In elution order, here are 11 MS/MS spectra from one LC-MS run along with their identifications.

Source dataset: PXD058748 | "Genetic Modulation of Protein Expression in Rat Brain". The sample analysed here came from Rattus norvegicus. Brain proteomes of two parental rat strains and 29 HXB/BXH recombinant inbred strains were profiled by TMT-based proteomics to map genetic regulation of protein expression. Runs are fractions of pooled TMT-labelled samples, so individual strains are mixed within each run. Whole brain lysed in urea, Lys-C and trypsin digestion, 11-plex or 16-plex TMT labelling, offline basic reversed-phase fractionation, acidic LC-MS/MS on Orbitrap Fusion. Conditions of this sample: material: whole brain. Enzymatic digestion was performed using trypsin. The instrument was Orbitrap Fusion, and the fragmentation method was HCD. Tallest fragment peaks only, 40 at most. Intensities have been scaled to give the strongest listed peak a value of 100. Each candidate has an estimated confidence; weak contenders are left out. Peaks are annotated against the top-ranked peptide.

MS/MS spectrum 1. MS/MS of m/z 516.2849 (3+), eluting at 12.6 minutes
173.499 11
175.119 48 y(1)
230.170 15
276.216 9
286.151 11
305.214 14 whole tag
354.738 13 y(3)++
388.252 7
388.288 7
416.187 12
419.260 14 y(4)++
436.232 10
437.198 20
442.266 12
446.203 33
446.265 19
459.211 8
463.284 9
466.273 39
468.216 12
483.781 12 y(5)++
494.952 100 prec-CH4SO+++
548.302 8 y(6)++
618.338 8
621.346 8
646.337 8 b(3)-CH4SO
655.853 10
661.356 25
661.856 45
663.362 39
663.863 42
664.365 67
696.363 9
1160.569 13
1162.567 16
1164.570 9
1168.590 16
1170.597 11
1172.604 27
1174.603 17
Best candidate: [+304.2071]-M[+15.9949]EEETK[+304.2071]R
P(correct): 90%
From protein: Phosphatidylinositol transfer protein alpha isoform (Pitpna, P16446); Organism: Rattus norvegicus

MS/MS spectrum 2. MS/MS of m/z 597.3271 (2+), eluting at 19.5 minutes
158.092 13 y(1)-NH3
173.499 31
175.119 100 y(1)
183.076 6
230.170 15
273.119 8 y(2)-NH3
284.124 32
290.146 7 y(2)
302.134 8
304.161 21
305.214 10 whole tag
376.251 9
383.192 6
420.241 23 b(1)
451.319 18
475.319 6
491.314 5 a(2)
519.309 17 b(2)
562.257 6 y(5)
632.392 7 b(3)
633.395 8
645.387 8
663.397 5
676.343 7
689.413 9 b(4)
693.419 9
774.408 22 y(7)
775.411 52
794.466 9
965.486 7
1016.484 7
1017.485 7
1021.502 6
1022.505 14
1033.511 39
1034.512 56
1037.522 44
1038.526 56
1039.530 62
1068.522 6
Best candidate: [+304.2071]-DVIGSQDR
P(correct): 99%
From protein: Ubiquitin carboxyl-terminal hydrolase 54 (Usp54, Q6IE24); Organism: Rattus norvegicus

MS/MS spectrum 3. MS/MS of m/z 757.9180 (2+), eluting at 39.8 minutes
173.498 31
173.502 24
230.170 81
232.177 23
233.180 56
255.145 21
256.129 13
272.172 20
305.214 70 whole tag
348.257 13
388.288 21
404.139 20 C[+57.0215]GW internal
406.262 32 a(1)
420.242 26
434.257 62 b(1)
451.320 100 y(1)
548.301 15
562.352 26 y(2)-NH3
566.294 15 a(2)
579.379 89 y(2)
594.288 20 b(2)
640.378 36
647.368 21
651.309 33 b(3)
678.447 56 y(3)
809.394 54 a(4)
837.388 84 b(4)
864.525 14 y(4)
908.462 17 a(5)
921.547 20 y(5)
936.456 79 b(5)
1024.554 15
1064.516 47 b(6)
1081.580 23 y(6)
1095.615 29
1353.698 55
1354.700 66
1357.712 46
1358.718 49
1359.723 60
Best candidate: [+304.2071]-EC[+57.0215]GWVQK[+304.2071]
P(correct): 99%

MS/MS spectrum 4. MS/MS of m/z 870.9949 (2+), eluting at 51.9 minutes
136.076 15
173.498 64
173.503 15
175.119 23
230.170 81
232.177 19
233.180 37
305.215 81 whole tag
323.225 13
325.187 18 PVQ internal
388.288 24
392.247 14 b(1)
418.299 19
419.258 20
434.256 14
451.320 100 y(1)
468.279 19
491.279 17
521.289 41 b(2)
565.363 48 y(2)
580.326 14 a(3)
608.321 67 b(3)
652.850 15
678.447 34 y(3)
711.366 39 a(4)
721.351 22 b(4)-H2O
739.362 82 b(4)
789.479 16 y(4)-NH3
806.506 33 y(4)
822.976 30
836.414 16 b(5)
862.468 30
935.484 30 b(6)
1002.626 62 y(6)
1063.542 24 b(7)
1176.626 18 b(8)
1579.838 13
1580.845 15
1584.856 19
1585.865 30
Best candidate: [+304.2071]-SESMPVQLNK[+304.2071]
P(correct): 99%
From protein: TBC1 domain family member 5 (Tbc1d5, A0A0G2K712); Organism: Rattus norvegicus

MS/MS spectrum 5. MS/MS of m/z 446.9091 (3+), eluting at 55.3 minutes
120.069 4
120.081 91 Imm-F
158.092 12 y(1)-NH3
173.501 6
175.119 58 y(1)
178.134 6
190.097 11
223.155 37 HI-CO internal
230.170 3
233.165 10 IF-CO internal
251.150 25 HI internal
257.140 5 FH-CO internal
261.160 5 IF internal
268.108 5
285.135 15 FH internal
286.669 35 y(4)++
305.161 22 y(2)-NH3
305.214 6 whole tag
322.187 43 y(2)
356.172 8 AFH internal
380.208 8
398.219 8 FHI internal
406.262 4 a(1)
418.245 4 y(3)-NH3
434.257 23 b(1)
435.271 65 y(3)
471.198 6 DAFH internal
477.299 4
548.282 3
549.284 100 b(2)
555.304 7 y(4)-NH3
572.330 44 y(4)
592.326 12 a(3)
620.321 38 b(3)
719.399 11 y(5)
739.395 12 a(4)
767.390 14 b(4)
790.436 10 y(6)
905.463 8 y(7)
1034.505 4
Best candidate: [+304.2071]-EDAFHIFR
P(correct): 99%
From protein: Sodium/myo-inositol cotransporter 2 (Slc5a11, Q9Z1F2); Organism: Rattus norvegicus

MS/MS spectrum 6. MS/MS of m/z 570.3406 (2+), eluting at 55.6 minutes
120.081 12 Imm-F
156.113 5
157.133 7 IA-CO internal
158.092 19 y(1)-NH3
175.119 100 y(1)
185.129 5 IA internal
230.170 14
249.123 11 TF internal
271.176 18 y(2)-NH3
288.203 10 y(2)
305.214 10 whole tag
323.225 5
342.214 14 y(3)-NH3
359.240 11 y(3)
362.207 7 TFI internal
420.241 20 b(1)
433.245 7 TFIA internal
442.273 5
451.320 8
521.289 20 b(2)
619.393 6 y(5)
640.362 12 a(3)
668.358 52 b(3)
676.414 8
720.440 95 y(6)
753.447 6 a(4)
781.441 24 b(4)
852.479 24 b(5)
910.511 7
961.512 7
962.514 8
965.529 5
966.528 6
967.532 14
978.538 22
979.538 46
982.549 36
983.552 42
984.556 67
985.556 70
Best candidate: [+304.2071]-DTFIALR
P(correct): 99%
From protein: Glycogen debranching enzyme (Agl, A6HVA9); Organism: Rattus norvegicus

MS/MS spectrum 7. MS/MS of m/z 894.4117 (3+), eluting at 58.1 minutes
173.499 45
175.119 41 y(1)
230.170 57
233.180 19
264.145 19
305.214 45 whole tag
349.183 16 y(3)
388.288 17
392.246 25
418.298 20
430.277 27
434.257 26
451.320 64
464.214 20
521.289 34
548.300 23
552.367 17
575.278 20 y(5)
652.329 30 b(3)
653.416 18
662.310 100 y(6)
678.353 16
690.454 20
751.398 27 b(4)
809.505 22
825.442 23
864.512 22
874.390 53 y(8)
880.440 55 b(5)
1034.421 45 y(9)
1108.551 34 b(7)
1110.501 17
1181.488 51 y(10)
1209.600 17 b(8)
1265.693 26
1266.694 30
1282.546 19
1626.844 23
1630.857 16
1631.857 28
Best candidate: [+304.2071]-MESVELDTPGHFC[+57.0215]PDSPESSR
P(correct): 99%
From protein: Ankyrin repeat domain-containing protein 34A (Ankrd34a, Q5BJT1); Organism: Rattus norvegicus

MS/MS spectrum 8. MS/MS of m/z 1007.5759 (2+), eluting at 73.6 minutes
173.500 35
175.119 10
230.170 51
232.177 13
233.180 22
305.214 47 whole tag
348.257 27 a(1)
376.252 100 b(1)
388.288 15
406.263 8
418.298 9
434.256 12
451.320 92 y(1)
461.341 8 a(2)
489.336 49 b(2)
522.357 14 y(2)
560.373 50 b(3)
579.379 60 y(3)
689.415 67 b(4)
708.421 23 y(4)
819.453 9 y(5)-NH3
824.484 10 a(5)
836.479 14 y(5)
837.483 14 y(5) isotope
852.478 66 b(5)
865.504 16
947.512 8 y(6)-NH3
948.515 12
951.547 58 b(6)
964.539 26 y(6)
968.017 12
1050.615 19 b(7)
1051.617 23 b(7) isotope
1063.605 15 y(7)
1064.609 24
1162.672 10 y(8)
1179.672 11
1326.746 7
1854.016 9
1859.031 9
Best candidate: [+304.2071]-ALAEYVVQQEGAK[+304.2071]
P(correct): 99%
From protein: Fatty acyl-CoA reductase 1 (Far1, Q66H50); Organism: Rattus norvegicus

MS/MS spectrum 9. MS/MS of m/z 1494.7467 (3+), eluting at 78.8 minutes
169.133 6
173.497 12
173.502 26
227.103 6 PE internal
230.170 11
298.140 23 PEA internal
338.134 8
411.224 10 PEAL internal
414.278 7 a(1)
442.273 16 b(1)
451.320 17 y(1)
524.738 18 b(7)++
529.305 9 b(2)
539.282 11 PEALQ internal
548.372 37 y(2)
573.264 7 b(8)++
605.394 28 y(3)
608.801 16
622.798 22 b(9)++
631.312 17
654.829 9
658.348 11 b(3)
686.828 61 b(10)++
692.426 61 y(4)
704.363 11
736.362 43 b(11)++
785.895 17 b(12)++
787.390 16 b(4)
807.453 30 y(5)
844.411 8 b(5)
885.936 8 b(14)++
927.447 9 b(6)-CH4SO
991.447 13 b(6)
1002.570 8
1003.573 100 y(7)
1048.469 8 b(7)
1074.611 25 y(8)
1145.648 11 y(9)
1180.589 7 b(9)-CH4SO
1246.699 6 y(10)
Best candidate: [+304.2071]-HSEEGM[+15.9949]GPVQVVAENLDQPEALQSGPDTTAAPVDSGPK[+304.2071]
P(correct): 99%
From protein: Proline-rich transmembrane protein 2 (Prrt2, D3ZFB6); Organism: Rattus norvegicus

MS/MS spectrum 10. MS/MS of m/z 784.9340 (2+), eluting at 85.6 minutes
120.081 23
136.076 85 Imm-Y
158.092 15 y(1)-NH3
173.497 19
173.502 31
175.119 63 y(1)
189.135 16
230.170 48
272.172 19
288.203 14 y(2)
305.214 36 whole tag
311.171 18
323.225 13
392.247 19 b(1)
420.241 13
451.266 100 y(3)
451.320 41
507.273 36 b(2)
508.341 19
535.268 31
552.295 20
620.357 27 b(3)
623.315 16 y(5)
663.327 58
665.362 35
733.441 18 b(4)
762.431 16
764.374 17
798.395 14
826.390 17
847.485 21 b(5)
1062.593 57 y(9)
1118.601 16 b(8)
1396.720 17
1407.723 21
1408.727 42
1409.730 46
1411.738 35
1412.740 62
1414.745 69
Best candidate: [+304.2071]-SDLLNVGDYIR
P(correct): 99%
From protein: Glutamate receptor-interacting protein 2 (Grip2, Q9WTW1); Organism: Rattus norvegicus

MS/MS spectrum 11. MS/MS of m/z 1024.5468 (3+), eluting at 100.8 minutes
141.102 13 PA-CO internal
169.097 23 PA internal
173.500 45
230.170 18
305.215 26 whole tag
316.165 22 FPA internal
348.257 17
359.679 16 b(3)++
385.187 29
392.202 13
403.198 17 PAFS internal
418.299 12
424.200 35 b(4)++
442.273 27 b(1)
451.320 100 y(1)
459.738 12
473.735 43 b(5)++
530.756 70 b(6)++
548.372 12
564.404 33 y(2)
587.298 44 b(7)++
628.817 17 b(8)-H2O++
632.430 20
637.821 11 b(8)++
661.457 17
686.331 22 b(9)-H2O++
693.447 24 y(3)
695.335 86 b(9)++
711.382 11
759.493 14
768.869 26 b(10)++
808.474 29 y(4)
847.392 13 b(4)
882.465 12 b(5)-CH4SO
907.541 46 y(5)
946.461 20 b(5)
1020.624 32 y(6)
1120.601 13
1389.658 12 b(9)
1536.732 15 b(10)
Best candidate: [+304.2071]-HM[+15.9949]EEVNLTDFPAFSIIVDELK[+304.2071]
P(correct): 99%
From protein: RCG25289 (Epm2aip1, A6I3J2); Organism: Rattus norvegicus